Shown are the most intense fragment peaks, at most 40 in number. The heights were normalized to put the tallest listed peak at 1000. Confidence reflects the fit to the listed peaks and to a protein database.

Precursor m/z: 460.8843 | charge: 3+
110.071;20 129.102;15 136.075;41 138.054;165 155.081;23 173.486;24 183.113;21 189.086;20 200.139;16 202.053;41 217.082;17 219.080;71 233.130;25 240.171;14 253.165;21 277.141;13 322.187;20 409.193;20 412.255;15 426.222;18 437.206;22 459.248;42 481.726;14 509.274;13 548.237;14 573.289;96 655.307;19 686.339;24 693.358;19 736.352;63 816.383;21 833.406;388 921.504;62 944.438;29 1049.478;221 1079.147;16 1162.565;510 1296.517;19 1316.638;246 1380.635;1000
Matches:
1) AM(ox)ISEPYNHRF, 99%
PTMs: oxidation on M2; Elemental formula: C61H89N17O18S; Mass error: +1.3 ppm; Bonds covered: 9 of 10; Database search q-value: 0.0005; Source protein: Epithelial splicing regulatory protein 1 (ESRP1, Q6NXG1); Organism: Homo sapiens; Measured neutral mass: 1379.631 Da; Residues the ladder does not order: R10-F11
Matched peaks: 110.071 -> H immonium, 136.075 -> Y immonium, 155.081 -> b2-CH4SO, 189.086 -> int SE-CO, 217.082 -> int SE, 219.080 -> b2, 322.187 -> y2, 437.206 -> y10^3, 459.248 -> y3, 481.726 -> y7^2, 548.237 -> b5, 573.289 -> y4, 655.307 -> y10^2, 736.352 -> y5, 816.383 -> y6-NH3, 833.406 -> y6, 944.438 -> y7-H2O, 1049.478 -> y8, 1162.565 -> y9, 1380.635 -> parent

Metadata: The sample derives from Homo sapiens. Conditions of this sample: run type: fraction series; strain: SK-N-MC expressing HLA-A*02:01; material: cells; health: Ewing sarcoma; treatment: untreated; extract: HLA class I peptides (bb7.2 immunoprecipitation); fraction: 9. These are peptides measured without any protease digest. Which instrument? Orbitrap Fusion.